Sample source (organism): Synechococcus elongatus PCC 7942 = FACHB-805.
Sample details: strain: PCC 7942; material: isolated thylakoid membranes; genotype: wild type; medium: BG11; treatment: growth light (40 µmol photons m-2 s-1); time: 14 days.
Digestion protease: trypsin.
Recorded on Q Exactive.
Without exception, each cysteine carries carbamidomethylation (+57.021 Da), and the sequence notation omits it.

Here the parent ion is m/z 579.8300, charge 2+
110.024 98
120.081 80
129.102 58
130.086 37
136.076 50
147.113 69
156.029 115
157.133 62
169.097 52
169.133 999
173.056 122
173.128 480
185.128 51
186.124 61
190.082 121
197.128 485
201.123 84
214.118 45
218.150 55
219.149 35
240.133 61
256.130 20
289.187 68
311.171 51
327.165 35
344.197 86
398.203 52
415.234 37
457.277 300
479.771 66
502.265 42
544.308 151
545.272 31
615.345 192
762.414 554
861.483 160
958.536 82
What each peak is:
120.081 → imm. F
129.102 → y1-H2O
130.086 → y1-NH3
147.113 → y1
169.097 → int. PA
169.133 → int. PV-CO
173.128 → a2
197.128 → int. PV
201.123 → b2
214.118 → int. AAA
218.150 → y2
240.133 → int. PAA
256.130 → int. ASP
289.187 → y3
311.171 → int. PAAA
327.165 → int. ASPA
344.197 → int. PVF
415.234 → int. PVFA
457.277 → y5
479.771 → y10(2+)
502.265 → int. PVFAS
544.308 → b5
615.345 → b6
762.414 → y8
861.483 → y9
958.536 → y10
Call: SIPVFASPAAAK
Confidence: 0.99
Not ruled out: none close
PTMs: none
Precursor mass error: +0.9 ppm
Explained intensity: 85%
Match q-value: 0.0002
Neutral mass: 1157.645 Da